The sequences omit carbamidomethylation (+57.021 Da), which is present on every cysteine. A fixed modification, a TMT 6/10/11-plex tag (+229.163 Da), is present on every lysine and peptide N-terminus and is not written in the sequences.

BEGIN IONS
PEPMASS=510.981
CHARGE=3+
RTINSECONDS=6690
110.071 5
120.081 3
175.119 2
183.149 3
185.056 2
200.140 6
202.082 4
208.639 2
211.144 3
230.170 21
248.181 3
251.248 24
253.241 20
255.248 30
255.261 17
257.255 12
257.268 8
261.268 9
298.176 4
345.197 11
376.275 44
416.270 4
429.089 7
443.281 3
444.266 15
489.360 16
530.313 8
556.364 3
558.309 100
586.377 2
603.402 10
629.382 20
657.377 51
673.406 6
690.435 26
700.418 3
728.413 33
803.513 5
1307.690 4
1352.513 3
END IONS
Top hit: DVNVAISNIK - high
PTMs: only the fixed ones
Formula: C62[13C]8H121N15[15N]2O20
Intensity explained: 69%
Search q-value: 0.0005
Neutral mass: 1529.921 Da
Residues whose order the peaks leave open: none
Fragment matches: int SN = 202.082, intact tag = 230.170, b1+ = 345.197, y1+ = 376.275, a2+ = 416.270, b2+ = 444.266, y2+ = 489.360, a3+ = 530.313, b3+ = 558.309, y3-NH3+ = 586.377, y3+ = 603.402, a4+ = 629.382, b4+ = 657.377, y4-NH3+ = 673.406, y4+ = 690.435, a5+ = 700.418, b5+ = 728.413, y5+ = 803.513

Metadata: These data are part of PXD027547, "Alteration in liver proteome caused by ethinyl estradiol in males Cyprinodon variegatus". Origin (species): Cyprinodon variegatus. Conditions of this sample: run type: fraction series; material: liver; sex: male; TMT mix: 5 ethinyl estradiol 100 ng/L pools and 5 solvent control (DMSO) pools; time: 7 days exposure. The protein sample was treated with trypsin for digestion. The peptides were measured on LTQ Orbitrap Elite.